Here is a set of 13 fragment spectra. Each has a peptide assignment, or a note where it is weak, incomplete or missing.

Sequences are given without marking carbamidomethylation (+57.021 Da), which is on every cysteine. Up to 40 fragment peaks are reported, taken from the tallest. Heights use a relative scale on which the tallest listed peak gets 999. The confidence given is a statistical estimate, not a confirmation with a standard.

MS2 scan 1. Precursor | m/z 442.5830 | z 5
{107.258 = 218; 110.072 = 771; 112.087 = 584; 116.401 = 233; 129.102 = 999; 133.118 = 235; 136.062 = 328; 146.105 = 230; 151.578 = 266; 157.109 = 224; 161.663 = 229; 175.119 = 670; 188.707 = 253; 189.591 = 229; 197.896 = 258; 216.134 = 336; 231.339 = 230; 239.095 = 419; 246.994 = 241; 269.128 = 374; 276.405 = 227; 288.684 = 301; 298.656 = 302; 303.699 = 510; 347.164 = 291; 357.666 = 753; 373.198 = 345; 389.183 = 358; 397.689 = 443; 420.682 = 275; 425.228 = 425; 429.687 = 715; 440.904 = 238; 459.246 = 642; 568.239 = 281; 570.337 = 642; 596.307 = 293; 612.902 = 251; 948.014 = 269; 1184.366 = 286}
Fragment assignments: none
Peptide: unassigned

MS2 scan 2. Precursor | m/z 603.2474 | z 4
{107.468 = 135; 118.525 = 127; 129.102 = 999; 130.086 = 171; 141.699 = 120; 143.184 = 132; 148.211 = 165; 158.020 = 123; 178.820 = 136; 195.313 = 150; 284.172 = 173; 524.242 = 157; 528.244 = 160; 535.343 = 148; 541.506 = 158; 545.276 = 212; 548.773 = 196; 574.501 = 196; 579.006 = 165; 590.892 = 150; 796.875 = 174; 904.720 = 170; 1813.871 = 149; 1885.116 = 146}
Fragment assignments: none
Peptide: not identified

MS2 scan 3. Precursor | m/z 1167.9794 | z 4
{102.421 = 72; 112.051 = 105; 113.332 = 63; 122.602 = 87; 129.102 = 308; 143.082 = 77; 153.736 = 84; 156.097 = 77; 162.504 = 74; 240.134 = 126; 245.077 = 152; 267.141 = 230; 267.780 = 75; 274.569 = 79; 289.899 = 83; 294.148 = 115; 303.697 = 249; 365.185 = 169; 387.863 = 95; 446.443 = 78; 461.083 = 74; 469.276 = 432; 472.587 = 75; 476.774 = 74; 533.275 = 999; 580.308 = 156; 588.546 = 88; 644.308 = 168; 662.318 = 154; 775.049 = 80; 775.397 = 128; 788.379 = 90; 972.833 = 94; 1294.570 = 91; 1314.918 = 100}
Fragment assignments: none
Peptide: unassigned

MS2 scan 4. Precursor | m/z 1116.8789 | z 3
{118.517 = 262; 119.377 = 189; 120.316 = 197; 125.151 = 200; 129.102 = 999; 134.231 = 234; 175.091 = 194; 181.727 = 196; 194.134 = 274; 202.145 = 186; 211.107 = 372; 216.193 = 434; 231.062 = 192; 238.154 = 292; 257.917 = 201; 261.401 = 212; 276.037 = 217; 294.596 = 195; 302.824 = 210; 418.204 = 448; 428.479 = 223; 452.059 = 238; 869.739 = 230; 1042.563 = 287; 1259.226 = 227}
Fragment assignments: none
Peptide: no reliable match

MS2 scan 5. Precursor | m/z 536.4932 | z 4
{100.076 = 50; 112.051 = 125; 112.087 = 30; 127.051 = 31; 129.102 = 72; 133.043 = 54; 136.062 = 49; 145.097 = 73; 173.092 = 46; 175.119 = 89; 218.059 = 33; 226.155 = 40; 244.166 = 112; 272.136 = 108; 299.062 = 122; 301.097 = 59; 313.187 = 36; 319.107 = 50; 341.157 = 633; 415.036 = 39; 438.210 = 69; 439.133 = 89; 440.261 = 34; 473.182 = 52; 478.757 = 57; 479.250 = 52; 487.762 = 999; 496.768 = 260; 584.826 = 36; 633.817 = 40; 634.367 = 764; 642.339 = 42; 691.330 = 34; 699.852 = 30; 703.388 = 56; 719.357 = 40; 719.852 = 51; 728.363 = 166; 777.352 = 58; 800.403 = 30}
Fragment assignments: none
Peptide: no confident match

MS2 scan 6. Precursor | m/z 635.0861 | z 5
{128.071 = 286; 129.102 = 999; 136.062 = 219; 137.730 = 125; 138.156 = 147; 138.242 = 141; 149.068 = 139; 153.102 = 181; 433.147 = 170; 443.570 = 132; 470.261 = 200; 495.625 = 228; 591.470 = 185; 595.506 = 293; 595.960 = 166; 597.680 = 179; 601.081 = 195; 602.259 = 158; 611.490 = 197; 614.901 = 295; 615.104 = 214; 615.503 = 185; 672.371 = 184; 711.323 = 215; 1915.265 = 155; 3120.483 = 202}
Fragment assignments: none
Peptide: none found

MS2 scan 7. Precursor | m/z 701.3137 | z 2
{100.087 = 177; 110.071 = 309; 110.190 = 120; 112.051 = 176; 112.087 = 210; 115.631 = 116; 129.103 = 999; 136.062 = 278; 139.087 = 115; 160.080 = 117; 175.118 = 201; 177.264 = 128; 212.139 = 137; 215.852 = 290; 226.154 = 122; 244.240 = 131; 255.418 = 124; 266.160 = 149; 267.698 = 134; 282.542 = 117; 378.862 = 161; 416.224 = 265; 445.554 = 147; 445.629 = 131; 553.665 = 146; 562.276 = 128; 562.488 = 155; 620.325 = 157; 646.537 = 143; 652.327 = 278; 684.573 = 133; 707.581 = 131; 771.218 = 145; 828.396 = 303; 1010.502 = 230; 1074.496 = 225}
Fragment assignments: none
Peptide: not identified

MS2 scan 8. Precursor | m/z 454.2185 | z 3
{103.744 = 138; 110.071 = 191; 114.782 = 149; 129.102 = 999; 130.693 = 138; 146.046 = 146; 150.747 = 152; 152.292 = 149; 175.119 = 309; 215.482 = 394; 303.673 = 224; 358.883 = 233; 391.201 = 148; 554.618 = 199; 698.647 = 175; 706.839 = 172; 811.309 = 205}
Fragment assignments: none
Peptide: not identified

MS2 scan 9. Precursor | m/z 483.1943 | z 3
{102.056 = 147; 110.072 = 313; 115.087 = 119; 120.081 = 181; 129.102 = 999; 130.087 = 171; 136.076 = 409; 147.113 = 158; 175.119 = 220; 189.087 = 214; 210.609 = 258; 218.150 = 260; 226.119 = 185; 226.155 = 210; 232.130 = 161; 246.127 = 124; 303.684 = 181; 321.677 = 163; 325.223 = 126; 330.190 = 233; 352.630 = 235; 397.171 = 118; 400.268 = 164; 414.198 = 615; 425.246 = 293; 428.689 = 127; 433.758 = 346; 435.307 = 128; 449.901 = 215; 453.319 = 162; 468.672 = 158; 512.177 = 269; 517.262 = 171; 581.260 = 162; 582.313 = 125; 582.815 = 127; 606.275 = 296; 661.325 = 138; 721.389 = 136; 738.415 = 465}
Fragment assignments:
y_1 +K: 147.113
y_2 +A: 218.150
y_5 +SM[Oxidation]E: 581.260
b_6 2+: 352.630
y_1-H2O: 129.102
y_1-NH3: 130.087
y_5-CH4SO: 517.262
b_4-H3PO4 2+: 210.609
b_5-H3PO4 2+: 246.127
b_6-H3PO4: 606.275
b_8-H3PO4 2+: 428.689
b_8-H2O 2+: 468.672
immonium E: 102.056
immonium H: 110.072
immonium Y: 136.076
Peptide: HRGS[Phospho]ADYSM[Oxidation]EAK (prob. 98%)

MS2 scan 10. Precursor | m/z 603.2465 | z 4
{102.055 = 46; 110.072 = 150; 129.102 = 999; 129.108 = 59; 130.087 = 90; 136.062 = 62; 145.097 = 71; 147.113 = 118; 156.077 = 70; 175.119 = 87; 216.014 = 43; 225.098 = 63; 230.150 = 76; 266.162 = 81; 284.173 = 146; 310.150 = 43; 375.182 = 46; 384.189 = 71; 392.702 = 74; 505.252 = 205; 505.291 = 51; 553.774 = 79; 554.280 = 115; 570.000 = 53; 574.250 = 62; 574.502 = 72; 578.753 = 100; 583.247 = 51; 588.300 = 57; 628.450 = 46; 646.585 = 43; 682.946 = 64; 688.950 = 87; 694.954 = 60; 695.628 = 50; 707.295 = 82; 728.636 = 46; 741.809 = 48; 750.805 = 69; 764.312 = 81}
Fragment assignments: none
Peptide: no reliable match

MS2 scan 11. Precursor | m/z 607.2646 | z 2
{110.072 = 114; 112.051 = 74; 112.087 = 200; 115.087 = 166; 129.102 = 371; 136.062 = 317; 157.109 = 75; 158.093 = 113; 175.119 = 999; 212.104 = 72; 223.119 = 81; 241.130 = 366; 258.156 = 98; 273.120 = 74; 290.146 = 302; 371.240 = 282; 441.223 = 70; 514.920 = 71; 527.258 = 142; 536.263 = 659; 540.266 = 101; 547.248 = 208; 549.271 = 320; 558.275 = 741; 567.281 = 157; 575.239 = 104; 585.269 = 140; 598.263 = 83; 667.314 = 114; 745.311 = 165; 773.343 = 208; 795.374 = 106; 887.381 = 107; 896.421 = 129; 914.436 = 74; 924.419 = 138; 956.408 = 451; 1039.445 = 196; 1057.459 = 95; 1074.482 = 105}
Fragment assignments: none
Peptide: unidentified

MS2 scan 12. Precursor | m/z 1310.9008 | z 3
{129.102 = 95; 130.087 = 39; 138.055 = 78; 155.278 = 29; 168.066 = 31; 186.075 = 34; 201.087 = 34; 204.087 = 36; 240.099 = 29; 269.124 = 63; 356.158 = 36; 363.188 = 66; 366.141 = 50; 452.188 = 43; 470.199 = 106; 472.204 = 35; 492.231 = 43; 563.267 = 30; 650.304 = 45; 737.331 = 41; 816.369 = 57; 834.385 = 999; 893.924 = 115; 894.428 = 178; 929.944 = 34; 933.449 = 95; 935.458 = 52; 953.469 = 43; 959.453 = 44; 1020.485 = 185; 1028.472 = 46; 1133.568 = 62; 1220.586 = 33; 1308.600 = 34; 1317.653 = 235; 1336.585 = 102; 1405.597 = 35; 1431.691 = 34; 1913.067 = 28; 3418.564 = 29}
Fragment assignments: none
Peptide: no confident match

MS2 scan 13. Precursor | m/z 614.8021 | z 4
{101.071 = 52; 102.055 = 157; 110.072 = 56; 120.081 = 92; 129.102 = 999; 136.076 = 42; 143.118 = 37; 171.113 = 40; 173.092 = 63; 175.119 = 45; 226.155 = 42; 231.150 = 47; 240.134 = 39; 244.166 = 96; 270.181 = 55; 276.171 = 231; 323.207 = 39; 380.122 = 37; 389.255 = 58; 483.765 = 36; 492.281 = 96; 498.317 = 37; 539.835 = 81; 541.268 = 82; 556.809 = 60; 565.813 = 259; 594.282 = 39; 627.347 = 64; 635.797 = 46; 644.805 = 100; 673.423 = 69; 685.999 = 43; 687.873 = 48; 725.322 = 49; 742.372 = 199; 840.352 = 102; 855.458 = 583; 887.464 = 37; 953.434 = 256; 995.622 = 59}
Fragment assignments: none
Peptide: unassigned

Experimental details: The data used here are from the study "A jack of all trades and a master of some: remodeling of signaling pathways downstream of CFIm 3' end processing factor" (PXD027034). Sample origin: Homo sapiens. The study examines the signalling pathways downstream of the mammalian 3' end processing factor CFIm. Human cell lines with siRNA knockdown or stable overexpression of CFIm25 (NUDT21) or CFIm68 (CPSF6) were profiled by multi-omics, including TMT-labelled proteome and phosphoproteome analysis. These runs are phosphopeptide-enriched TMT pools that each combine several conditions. Spectra from Q Exactive HF.